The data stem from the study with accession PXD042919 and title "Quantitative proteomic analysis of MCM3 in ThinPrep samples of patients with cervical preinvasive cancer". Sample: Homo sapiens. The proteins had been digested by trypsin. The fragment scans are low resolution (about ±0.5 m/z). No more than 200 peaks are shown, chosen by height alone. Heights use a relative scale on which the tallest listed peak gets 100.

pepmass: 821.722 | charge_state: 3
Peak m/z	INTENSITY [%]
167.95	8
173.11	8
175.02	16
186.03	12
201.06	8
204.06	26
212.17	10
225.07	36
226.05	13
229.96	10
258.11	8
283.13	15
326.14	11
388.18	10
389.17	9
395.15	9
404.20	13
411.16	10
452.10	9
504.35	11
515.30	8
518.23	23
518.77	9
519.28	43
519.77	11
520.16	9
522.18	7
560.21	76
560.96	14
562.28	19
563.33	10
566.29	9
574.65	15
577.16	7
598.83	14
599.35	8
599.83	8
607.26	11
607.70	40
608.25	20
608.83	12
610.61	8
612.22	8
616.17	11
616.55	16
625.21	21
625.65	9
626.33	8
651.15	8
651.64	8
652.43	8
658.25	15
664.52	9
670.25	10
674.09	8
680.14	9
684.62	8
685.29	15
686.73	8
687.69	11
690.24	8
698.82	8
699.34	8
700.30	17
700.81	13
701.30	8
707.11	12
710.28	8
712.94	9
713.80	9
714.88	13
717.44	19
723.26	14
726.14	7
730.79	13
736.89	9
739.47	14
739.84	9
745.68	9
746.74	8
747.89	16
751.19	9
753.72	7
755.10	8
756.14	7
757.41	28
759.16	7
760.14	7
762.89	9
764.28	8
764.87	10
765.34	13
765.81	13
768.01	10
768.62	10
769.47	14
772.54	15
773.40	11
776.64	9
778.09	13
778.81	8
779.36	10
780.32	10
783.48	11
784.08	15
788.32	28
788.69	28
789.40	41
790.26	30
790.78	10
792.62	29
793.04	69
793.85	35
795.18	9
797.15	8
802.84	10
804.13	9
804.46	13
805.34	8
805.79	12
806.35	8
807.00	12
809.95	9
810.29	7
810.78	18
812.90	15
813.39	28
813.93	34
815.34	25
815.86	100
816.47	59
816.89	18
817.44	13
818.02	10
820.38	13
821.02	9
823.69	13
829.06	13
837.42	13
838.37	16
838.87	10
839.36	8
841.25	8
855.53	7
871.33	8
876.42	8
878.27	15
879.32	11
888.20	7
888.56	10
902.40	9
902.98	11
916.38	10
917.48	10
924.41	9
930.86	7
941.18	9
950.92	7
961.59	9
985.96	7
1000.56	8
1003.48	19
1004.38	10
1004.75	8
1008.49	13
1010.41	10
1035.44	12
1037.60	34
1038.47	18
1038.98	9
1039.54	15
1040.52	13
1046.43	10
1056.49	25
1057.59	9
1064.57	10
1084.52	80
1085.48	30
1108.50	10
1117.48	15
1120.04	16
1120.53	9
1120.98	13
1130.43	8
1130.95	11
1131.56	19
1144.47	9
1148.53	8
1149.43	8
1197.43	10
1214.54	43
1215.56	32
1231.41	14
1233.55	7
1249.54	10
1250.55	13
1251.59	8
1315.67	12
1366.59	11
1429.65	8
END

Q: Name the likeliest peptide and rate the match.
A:
  SHTSEGAHLDITPNSGAAGNSAGPKS [firm]

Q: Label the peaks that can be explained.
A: b2 (225.07), b3 (326.14), y4 (388.18), y14 2+ (607.70), y15 2+ (658.25), b7 (670.25), b13 2+ (674.09), y8-H2O (699.34), y16 2+ (714.88), y8 (717.44), b14 2+ (730.79), y17 2+ (772.54), y9 (788.32), b8-H2O (789.40), y25 3+ (793.04), b16 2+ (802.84), precursor-H2O 3+ (815.86), y18 2+ (829.06), b17 2+ (838.37), b19 2+ or b9-H2O (902.40), y11 (916.38), y21 2+ (961.59), y12 (1003.48), y12 iso1 (1004.38), b10 (1035.44), y13 (1117.48), y24 2+ (1120.04), b11-H2O (1130.43), b11 (1148.53), y14 (1214.54), y14 iso1 (1215.56), b12 (1249.54), y15 (1315.67)

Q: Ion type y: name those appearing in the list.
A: y4, y8, y9, y11, y12, y13, y14, y15, y16, y17, y18, y21, y24 and y25.

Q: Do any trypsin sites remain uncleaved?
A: The missed-cleavage count is 1, with no cut after K25.